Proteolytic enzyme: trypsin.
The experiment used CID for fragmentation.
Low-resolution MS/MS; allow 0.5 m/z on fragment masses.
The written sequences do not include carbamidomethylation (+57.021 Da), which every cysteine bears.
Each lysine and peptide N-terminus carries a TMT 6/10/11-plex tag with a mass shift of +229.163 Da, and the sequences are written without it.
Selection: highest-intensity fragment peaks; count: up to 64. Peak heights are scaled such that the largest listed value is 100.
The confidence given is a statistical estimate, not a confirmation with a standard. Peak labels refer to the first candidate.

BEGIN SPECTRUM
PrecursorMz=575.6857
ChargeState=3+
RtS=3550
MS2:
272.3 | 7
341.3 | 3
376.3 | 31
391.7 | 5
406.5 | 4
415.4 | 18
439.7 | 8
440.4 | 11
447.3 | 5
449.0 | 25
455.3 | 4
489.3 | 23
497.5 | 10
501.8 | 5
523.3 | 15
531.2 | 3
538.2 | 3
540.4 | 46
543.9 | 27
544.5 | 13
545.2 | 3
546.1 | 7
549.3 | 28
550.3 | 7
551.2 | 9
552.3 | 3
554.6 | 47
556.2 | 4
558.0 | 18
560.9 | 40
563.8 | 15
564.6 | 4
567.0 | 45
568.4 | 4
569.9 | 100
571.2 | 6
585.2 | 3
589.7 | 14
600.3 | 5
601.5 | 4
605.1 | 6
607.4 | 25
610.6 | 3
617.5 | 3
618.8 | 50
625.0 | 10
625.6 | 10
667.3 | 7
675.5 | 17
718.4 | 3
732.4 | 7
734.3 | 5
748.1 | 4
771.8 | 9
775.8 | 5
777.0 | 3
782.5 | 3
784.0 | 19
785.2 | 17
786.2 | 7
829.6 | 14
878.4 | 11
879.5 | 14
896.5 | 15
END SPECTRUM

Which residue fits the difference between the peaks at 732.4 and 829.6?
With a residue mass of 97.1, proline (P) matches the gap of 97.2.

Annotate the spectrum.
376.3 = y(1)+, 415.4 = y(5)++, 449.0 = b(6)++, 455.3 = a(2)+, 489.3 = y(2)+, 497.5 = b(7)++, 554.6 = b(8)++, 568.4 = a(3)+, 569.9 = precursor-H2O+++, 618.8 = b(9)++, 675.5 = b(10)++, 732.4 = y(4)+, 782.5 = b(5)+, 829.6 = y(5)+, 896.5 = b(6)+

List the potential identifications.
RPISVNPNEIK
Certainty: 98%

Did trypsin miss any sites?
No missed sites.

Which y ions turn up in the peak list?
y1, y2, y4 and y5.

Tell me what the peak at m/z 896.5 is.
The identity of the m/z 896.5 peak is b(6)+: the first 6 residues (RPISVN), charge 1+.